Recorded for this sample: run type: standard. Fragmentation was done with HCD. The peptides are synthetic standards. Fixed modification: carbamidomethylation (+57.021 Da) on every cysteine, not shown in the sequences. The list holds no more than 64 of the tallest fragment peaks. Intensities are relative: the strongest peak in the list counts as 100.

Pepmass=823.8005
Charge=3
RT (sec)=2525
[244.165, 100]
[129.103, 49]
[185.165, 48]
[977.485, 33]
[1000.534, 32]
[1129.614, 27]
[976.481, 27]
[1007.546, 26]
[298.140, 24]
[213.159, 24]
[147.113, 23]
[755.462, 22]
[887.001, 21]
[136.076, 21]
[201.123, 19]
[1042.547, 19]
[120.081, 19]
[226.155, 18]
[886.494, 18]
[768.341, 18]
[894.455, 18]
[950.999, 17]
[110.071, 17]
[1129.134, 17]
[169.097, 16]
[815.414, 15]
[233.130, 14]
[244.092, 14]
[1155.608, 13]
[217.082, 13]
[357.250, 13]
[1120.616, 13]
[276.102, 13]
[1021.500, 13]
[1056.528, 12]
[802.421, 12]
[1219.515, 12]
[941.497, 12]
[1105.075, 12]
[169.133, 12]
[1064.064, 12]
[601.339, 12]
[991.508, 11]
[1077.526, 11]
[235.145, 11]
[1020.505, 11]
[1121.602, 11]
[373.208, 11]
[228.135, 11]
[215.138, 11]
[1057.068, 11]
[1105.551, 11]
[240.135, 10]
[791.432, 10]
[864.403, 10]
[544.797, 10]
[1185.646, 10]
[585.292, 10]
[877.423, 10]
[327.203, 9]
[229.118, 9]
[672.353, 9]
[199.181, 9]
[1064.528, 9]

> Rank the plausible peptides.
  VLNEEIPRHLLLTQNNDIIPK | high

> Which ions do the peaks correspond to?
imm. H	110.071
y(1)-H2O	129.103
y(1)	147.113
a(2)	185.165
b(2)	213.159
y(2)-H2O	226.155
y(2)	244.165
b(3)	327.203
y(3)	357.250
b(9) 2+	544.797
b(5)	585.292
b(10) 2+	601.339
y(8)	941.497
b(17)-H2O 2+	991.508
b(17) 2+	1000.534
y(9)	1042.547
b(18) 2+	1057.068
y(19)-NH3 2+	1120.616
y(19) 2+	1129.134
y(20) 2+	1185.646

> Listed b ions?
b2, b3, b5, b9, b10, b17 and b18.

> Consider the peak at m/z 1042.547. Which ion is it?
Peak at m/z 1042.547, assigned y(9): the last 9 residues (TQNNDIIPK), charge 1+.

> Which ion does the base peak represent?
The ion observed at m/z 244.165 is y(2). It represents the last 2 residues (PK), charge 1+.